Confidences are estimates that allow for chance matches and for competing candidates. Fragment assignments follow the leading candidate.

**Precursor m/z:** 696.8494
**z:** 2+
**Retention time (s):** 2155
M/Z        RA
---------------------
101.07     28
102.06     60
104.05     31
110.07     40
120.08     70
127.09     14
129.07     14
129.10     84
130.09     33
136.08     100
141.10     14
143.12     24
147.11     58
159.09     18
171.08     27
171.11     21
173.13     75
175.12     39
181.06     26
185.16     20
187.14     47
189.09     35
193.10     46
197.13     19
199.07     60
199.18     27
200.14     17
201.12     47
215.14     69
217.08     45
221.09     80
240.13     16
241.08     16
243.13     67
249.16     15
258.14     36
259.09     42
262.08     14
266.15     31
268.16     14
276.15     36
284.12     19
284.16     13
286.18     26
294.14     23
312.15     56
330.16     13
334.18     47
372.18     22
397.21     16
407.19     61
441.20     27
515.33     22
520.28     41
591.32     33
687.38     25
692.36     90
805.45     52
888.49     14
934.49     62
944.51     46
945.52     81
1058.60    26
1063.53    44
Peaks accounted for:
147.11 → y1 +K
276.15 → y2 +E
407.19 → y3 +M
520.28 → y4 +L
591.32 → y5 +A
692.36 → y6 +T
805.45 → y7 +I
934.49 → y8 +Q(+0.98)
1063.53 → y9 +E
217.08 → b2 +ES
330.16 → b3 +L
129.10 → y1-18
130.09 → y1-17
258.14 → y2-18
199.07 → b2-18
312.15 → b3-18
441.20 → b4-18
102.06 → a1
189.09 → a2
268.16 → internal ITA-18
286.18 → internal ITA
372.18 → internal LEQ(+0.98)
104.05 → imm. M
Peptide: ESLEQ(+0.98)ITALMEK
Confidence: 99%
Chemical formula: C59H101N13O23S | Intensity explained: 42% | Backbone bonds with an ion: 10 of 11 | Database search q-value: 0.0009 | From protein: 5,10-methenyltetrahydromethanopterin hydrogenase (hmd, O27211) | Location: 290-301 | Protein's organism: Methanothermobacter thermautotrophicus | Neutral mass: 1391.684 Da | Stretches of unproven order: E1-S2

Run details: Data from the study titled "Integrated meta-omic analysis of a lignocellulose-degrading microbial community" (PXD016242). Sample conditions: organism: SEM1b microbial consortium (Ruminiclostridium thermocellum, Coprothermobacter proteolyticus, Methanothermobacter thermautotrophicus and others); material: cells from culture; medium: spruce cellulose medium; time: 18 h. Proteins were digested with trypsin. Fragment spectra were generated by HCD and measured on Q Exactive.